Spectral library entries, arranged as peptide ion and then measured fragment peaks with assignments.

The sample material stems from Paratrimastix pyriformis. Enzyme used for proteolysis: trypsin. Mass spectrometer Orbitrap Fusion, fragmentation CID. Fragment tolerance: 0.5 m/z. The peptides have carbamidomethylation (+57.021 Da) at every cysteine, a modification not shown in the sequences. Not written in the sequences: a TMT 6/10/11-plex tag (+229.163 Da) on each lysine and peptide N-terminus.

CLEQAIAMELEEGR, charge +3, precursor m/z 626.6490
• 232.2|25 [y2+]
• 233.1|4
• 261.2|5
• 332.3|6
• 345.2|6
• 361.2|29 [y3+]
• 362.3|5
• 372.2|4
• 376.5|6
• 380.8|10 [b4++]
• 381.5|4
• 415.5|4
• 416.4|49 [b5++]
• 430.2|3
• 432.2|9 [y7++]
• 433.0|3
• 443.8|4
• 459.0|7
• 460.2|3
• 463.7|3
• 467.8|10 [y8++]
• 472.1|8
• 472.9|100 [b6++]
• 474.2|8
• 488.3|3
• 490.2|62 [y4+]
• 491.1|19 [y4+ M+1]
• 496.9|7
• 502.2|3
• 503.3|6 [b2+]
• 508.1|71
• 508.8|74 [b7++]
• 516.3|3
• 524.3|6 [y9++]
• 525.4|26
• 561.6|3
• 573.0|3
• 574.0|46 [b8++]
• 575.4|4
• 582.0|24
• 585.2|5 [y5-H2O+]
• 586.2|3
• 588.3|10
• 589.3|4
• 594.6|3
• 602.6|3
• 603.3|39 [y5+]
• 604.3|11
• 605.3|4
• 611.6|3
• 615.0|9
• 618.1|4
• 632.3|5 [b3+]
• 638.6|78 [b9++]
• 658.3|6
• 689.1|3
• 695.3|93 [b10++]
• 699.2|4
• 702.5|3
• 703.3|6
• 714.3|4 [y6-H2O+]
• 715.3|4
• 716.3|12
• 717.5|5
• 732.3|31 [y6+]
• 733.4|12 [y6+ M+1]
• 752.4|4
• 753.2|3
• 757.5|6
• 758.4|3
• 759.9|52
• 761.6|6
• 767.2|10
• 767.9|15
• 824.2|38 [b12++]
• 829.5|4
• 830.7|3
• 831.8|56
• 845.4|4 [y7-H2O+]
• 846.3|3
• 852.9|20 [b13++]
• 863.4|36 [y7+]
• 864.4|20 [y7+ M+1]
• 886.4|12
• 887.4|6
• 916.3|4
• 934.4|30 [y8+]
• 935.5|21 [y8+ M+1]
• 944.5|26 [b6+]
• 945.6|16 [b6+ M+1]
• 946.7|3
• 1015.5|18 [b7+]
• 1016.5|11 [b7+ M+1]
• 1017.3|3
• 1047.5|4 [y9+]
• 1049.5|4
• 1050.6|4
• 1146.7|4
• 1147.7|3
• 1275.8|3
Conf.: very strong, 99%

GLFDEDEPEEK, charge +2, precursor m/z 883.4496
• 273.3|7
• 276.2|12
• 287.3|9 [b1+]
• 301.3|10
• 317.2|23
• 369.2|7
• 372.3|8 [a2+]
• 376.3|19 [y1+]
• 400.3|13 [b2+]
• 430.2|13
• 431.3|15
• 478.3|14
• 488.2|15 [y6++ or y2-NH3+]
• 505.4|15 [y2+]
• 519.3|6 [a3+]
• 547.3|10 [b3+]
• 572.1|10
• 573.4|7
• 574.3|12
• 583.5|5
• 607.4|8
• 634.3|21 [y3+]
• 635.4|13
• 662.3|73 [b4+]
• 663.6|5
• 668.2|6
• 693.3|8
• 727.8|7
• 731.4|70 [y4+]
• 733.4|40
• 735.1|12
• 736.3|7
• 737.3|20
• 749.3|16
• 750.4|100
• 768.1|17
• 778.3|6
• 791.2|8
• 792.1|14
• 794.5|6
• 799.4|6
• 800.2|6
• 805.3|10
• 806.3|14
• 807.1|6
• 808.3|7
• 819.4|6
• 823.7|9
• 826.7|9
• 830.4|7
• 835.0|6
• 835.6|10
• 842.3|25 [y5-H2O+]
• 843.5|11 [y5-H2O+ M+1]
• 844.5|28
• 850.9|24
• 851.8|7
• 857.4|9
• 859.3|9
• 860.4|68 [y5+]
• 861.4|13 [y5+ M+1]
• 862.2|7
• 865.5|54
• 866.6|7
• 871.7|10
• 872.6|10
• 874.4|43 [precursor-H2O++]
• 875.9|6
• 888.6|5 [b6-H2O+]
• 906.4|97 [b6+]
• 975.6|8 [y6+]
• 1003.5|10
• 1007.3|8
• 1035.4|49 [b7+]
• 1036.5|11 [b7+ M+1]
• 1086.5|22 [y7-H2O+]
• 1088.7|6
• 1094.8|7
• 1102.1|6
• 1104.7|47 [y7+]
• 1150.3|6
• 1190.6|13
• 1219.6|29 [y8+]
• 1234.8|10
• 1261.6|14 [b9+]
• 1288.8|5
• 1366.7|9 [y9+]
• 1368.6|7
• 1390.8|15 [b10+]
• 1408.8|13
• 1465.7|43
• 1490.7|20
• 1536.9|17
• 1590.8|6
• 1593.7|8
• 1607.9|9
• 1608.9|17
• 1609.8|19
• 1610.8|13
• 1611.9|18
Conf.: very strong, 99%

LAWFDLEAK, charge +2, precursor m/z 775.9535
• 230.2|12
• 315.3|11 [a1+]
• 316.2|1
• 317.3|3
• 318.3|1
• 342.4|2
• 343.4|25 [b1+]
• 344.1|2
• 376.3|17 [y1+]
• 386.4|6 [a2+]
• 413.6|3
• 414.4|33 [b2+]
• 415.2|2 [b2+ M+1]
• 446.2|1
• 447.3|37 [y2+]
• 448.2|1 [y2+ M+1]
• 516.3|3
• 517.3|4
• 518.4|3
• 535.4|2
• 556.4|2
• 558.4|2
• 571.8|1
• 572.4|7 [a3+]
• 576.3|15 [y3+]
• 600.3|29 [b3+]
• 601.3|2 [b3+ M+1]
• 604.5|1
• 632.3|1
• 633.3|2
• 635.5|1
• 661.5|1
• 688.5|5
• 689.4|85 [y4+]
• 690.5|9 [y4+ M+1]
• 692.4|2
• 696.9|3
• 698.6|11
• 719.4|3
• 747.4|19 [b4+]
• 752.9|4
• 760.7|1
• 764.7|7
• 767.0|19 [precursor-H2O++]
• 767.8|2
• 786.3|1
• 787.3|1
• 804.5|24 [y5+]
• 805.7|3 [y5+ M+1]
• 861.4|1
• 862.5|100 [b5+]
• 864.8|1
• 918.5|2
• 919.4|2
• 920.5|2
• 947.4|2
• 950.6|1
• 951.6|45 [y6+]
• 975.6|12 [b6+]
• 976.6|3 [b6+ M+1]
• 1032.7|1
• 1033.5|2
• 1034.6|3
• 1035.6|3
• 1076.5|3 [a7+]
• 1103.9|2
• 1104.8|46 [b7+]
• 1119.9|1
• 1136.8|1
• 1137.7|43 [y7+]
• 1138.6|5 [y7+ M+1]
• 1139.7|1
• 1163.7|1
• 1164.6|2
• 1175.7|14 [b8+]
• 1190.6|1
• 1193.7|3
• 1208.8|51 [y8+]
• 1232.7|2
• 1233.7|3
• 1234.7|6
• 1263.7|2
• 1321.8|15
• 1322.8|2
• 1378.8|3
• 1392.9|7
• 1393.8|7
• 1394.7|2
• 1395.9|36
• 1396.9|38
• 1397.7|9
• 1398.9|2
Conf.: very strong, 99%

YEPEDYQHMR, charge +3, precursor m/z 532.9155
• 175.3|6
• 221.2|3
• 222.2|4
• 230.2|3
• 248.3|13
• 249.3|3
• 277.9|3
• 279.4|4
• 293.3|2
• 306.3|8 [y2+]
• 342.2|6
• 350.3|6
• 367.9|19 [y5++]
• 375.2|13
• 376.3|3
• 403.4|5
• 404.3|3
• 416.4|3
• 425.3|17 [y6++]
• 428.5|3
• 443.2|23 [y3+]
• 444.3|4 [y3+ M+1]
• 446.3|5
• 447.3|3
• 448.3|4
• 460.3|8
• 461.1|7
• 472.0|4
• 473.6|8
• 474.7|4
• 477.2|3
• 479.2|3
• 480.4|7
• 481.5|3
• 482.8|4
• 487.2|4
• 488.8|3
• 497.4|5
• 501.0|100
• 502.5|4
• 505.9|9
• 506.9|3
• 508.8|3
• 512.0|37
• 514.9|7
• 516.5|3
• 517.3|3
• 518.1|3
• 520.8|25
• 522.2|38 [b2+]
• 523.3|7 [b2+ M+1]
• 524.2|11
• 525.7|4
• 526.9|52 [precursor-H2O+++]
• 528.6|4
• 545.4|6
• 553.0|5
• 556.5|3
• 557.4|3
• 561.1|3
• 571.3|13 [y4+]
• 572.3|5 [y4+ M+1]
• 575.9|5
• 585.2|7
• 586.3|3
• 590.1|4
• 602.5|4
• 604.3|3
• 610.7|3
• 612.8|9
• 614.4|3
• 619.3|3 [b3+]
• 626.4|5
• 627.5|44
• 628.8|5
• 632.5|4
• 646.6|10 [b8++]
• 651.8|3
• 652.9|3
• 657.6|27
• 658.8|8
• 661.8|3
• 675.1|3
• 677.7|3
• 683.4|10
• 684.8|4
• 690.2|6
• 711.8|4
• 720.2|10
• 722.0|3
• 734.3|6 [y5+]
• 748.5|13 [b4+]
• 760.1|3
• 848.3|3
• 849.3|9 [y6+]
• 850.3|5 [y6+ M+1]
• 863.5|24 [b5+]
• 909.4|3
• 910.5|2
• 1154.4|3 [b7+]
Conf.: very strong, 99%